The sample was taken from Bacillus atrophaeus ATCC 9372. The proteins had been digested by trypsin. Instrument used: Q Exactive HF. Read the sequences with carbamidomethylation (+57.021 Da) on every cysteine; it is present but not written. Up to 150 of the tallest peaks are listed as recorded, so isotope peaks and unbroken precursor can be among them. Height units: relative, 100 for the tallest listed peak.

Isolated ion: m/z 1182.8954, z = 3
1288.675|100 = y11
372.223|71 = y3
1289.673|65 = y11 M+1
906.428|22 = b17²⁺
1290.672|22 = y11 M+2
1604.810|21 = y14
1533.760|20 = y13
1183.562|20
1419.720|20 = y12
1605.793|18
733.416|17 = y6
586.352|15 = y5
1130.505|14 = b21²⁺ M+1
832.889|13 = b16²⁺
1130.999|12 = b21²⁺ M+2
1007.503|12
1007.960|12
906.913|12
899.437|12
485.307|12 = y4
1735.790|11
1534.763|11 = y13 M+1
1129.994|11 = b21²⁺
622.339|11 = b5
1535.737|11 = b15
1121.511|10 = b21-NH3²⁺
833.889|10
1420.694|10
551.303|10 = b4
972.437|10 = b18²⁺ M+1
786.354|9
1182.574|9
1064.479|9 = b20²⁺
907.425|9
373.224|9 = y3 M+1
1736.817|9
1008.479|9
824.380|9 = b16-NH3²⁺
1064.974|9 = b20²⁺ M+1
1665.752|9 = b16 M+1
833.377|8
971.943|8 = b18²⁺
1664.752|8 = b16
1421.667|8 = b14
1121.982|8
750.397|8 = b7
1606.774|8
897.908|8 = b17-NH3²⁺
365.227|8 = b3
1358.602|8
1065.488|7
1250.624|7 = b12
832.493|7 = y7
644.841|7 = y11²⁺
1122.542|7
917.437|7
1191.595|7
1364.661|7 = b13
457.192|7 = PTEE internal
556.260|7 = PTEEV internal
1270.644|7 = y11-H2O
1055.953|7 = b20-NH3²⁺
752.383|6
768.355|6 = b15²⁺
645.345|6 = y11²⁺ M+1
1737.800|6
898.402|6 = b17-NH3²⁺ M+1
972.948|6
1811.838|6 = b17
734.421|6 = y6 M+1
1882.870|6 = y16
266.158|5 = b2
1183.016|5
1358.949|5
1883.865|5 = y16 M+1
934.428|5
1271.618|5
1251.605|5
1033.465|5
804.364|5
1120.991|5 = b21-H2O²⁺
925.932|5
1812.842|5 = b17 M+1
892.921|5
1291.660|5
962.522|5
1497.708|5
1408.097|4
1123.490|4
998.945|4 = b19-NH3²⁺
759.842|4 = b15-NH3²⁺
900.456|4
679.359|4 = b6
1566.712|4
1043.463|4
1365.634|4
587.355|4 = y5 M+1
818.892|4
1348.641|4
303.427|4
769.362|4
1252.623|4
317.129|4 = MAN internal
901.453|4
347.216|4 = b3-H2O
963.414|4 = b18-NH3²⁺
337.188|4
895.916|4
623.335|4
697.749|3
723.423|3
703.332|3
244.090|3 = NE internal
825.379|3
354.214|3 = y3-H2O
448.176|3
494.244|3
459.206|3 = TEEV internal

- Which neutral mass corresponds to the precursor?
  3545.664 Da, i.e. (m/z − 1.00728) × 3.

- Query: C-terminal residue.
  It is lysine (K).

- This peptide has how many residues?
  Peptide length = 32 residues.

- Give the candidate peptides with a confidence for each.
  - KHVWAGAGSINENGNEFMANMPTEEVFTLPQK: near certain

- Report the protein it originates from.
  Aminopeptidase (BATR1942_04990, A0ABM5LW09), residues 226 to 257.

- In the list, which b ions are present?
  b2, b3, b4, b5, b6, b7, b12, b13, b14, b15, b16, b17, b18, b20 and b21.

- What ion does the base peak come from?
  m/z 1288.675 is labelled y11, which refers to the last 11 residues (PTEEVFTLPQK), charge 1+.